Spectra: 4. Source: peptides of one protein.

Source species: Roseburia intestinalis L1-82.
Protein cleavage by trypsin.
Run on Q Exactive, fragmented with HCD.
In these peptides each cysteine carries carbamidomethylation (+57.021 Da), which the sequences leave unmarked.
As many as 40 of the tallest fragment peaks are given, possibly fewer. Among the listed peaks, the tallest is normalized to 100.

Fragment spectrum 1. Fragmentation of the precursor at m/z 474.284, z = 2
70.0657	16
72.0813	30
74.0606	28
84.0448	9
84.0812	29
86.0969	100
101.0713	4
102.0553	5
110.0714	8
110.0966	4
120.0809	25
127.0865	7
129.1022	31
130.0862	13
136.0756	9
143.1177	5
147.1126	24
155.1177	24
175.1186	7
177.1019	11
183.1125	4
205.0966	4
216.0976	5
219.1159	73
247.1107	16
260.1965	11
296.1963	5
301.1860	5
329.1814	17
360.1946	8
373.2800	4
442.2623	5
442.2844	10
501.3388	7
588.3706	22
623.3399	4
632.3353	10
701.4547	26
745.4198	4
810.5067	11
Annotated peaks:
| m/z | ion |
|---|---|
| 72.0813 | imm V |
| 84.0812 | imm K-17 |
| 86.0969 | imm L/I |
| 129.1022 | y1-18 |
| 130.0862 | y1-17 |
| 147.1126 | y1 |
| 183.1125 | b2-64 |
| 216.0976 | SGA internal |
| 219.1159 | a2 |
| 247.1107 | b2 |
| 260.1965 | y2 |
| 296.1963 | b3-64 |
| 329.1814 | ISGA internal |
| 360.1946 | b3 |
| 373.2800 | y3 |
| 442.2844 | prec-64(2+) |
| 501.3388 | y5 |
| 588.3706 | y6 |
| 701.4547 | y7 |
Top candidate: M[+15.9949]VISGALLK
Confidence in the match: 99%

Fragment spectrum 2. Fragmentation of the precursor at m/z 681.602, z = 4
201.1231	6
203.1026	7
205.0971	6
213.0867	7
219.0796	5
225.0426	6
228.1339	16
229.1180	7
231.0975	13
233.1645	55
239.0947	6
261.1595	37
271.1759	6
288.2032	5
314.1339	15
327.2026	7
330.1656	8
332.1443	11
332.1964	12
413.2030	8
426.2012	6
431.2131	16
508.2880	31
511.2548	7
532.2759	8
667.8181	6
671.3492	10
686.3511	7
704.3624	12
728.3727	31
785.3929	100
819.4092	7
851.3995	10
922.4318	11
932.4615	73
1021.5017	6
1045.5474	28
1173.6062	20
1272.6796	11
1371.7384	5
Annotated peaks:
| m/z | ion |
|---|---|
| 201.1231 | VT internal |
| 203.1026 | TT internal |
| 205.0971 | FG internal |
| 213.0867 | ET-18 internal |
| 219.0796 | AM[+15.9949] internal |
| 228.1339 | VQ internal |
| 229.1180 | EV internal |
| 231.0975 | ET internal |
| 233.1645 | a2 |
| 261.1595 | b2 |
| 271.1759 | y2-17 |
| 288.2032 | y2 |
| 314.1339 | TTE-18 internal |
| 327.2026 | VVQ internal |
| 330.1656 | TEV internal |
| 332.1443 | TTE internal |
| 332.1964 | b3 |
| 431.2131 | VTTE internal |
| 508.2880 | y4 |
| 532.2759 | b5 |
| 671.3492 | y5 |
| 686.3511 | b7-18 |
| 704.3624 | b7 |
| 728.3727 | y6 |
| 785.3929 | y7 |
| 851.3995 | b8 |
| 922.4318 | b9 |
| 932.4615 | y8 |
| 1021.5017 | b10 |
| 1045.5474 | y9 |
| 1173.6062 | y10 |
| 1272.6796 | y11 |
| 1371.7384 | y12 |
Top candidate: LFAAETAM[+15.9949]AVTTEVVQLFGGYGYIR
Confidence in the match: 99%

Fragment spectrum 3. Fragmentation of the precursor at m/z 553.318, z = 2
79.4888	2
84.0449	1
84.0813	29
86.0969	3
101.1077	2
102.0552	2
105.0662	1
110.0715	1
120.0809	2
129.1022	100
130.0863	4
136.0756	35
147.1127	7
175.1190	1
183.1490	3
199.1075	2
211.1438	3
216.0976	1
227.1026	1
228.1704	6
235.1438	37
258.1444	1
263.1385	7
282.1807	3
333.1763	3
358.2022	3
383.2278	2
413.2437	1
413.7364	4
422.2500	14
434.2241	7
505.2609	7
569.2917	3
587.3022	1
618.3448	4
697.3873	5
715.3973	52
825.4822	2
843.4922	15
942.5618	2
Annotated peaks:
| m/z | ion |
|---|---|
| 84.0449 | imm E-18 |
| 84.0813 | imm K-17 |
| 86.0969 | imm L/I |
| 101.1077 | imm K |
| 102.0552 | imm E |
| 129.1022 | y1-18 |
| 130.0863 | y1-17 |
| 136.0756 | imm Y |
| 147.1127 | y1 |
| 183.1490 | PL-28 internal |
| 211.1438 | PL internal |
| 228.1704 | VK internal |
| 235.1438 | a2 |
| 258.1444 | y2-18 |
| 263.1385 | b2 |
| 282.1807 | PLA internal |
| 333.1763 | y3 |
| 358.2022 | y7(2+) |
| 383.2278 | PLAT internal |
| 413.2437 | y8-18(2+) |
| 413.7364 | y8-17(2+) |
| 422.2500 | y8(2+) |
| 434.2241 | y4 |
| 505.2609 | y5 |
| 569.2917 | PLATGE internal |
| 618.3448 | y6 |
| 697.3873 | y7-18 |
| 715.3973 | y7 |
| 825.4822 | y8-18 |
| 843.4922 | y8 |
| 942.5618 | y9 |
Top candidate: YVKPLATGEK
Confidence in the match: 99%

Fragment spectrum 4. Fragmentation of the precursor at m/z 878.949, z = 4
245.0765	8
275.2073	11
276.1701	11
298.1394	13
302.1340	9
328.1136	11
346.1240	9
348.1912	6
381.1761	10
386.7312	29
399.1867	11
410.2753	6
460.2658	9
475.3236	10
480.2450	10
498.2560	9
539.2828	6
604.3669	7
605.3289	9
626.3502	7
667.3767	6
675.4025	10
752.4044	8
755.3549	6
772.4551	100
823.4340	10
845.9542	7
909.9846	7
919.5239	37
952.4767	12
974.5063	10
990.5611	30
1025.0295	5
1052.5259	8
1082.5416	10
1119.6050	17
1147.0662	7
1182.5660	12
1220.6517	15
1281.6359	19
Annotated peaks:
| m/z | ion |
|---|---|
| 245.0765 | DE internal |
| 275.2073 | y2 |
| 276.1701 | FK internal |
| 298.1394 | PAE internal |
| 302.1340 | AET internal |
| 328.1136 | ETD-18 internal |
| 346.1240 | ETD internal |
| 348.1912 | b3 |
| 386.7312 | y7(2+) |
| 399.1867 | PAET internal |
| 410.2753 | KPLA internal |
| 460.2658 | y8(2+) |
| 475.3236 | y4 |
| 498.2560 | PAETV internal |
| 539.2828 | PLAQE internal |
| 604.3669 | y5 |
| 605.3289 | b5 |
| 626.3502 | PAETVK internal |
| 675.4025 | y6 |
| 752.4044 | b6 |
| 772.4551 | y7 |
| 823.4340 | b7 |
| 845.9542 | b15(2+) |
| 909.9846 | b16(2+) |
| 919.5239 | y8 |
| 952.4767 | b8 |
| 974.5063 | b17(2+) |
| 990.5611 | y9 |
| 1025.0295 | b18(2+) |
| 1052.5259 | y19(2+) |
| 1082.5416 | b19(2+) |
| 1119.6050 | y10 |
| 1147.0662 | b20(2+) |
| 1182.5660 | b10 |
| 1220.6517 | y11 |
| 1281.6359 | b11 |
Top candidate: SLFKEFAETEVKPLAQETDETEAFPAETVKK
Confidence in the match: 99%

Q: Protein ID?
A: Acyl-CoA dehydrogenase, C-terminal domain protein (bcd, C7G575).

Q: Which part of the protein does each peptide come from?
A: SLFKEFAETEVKPLAQETDETEAFPAETVKK (14-44), YVKPLATGEK (110-119), LFAAETAMAVTTEVVQLFGGYGYIR (326-350), MVISGALLK (376-384).

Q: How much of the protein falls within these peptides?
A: The protein has 384 residues and they cover 75 of them (20%).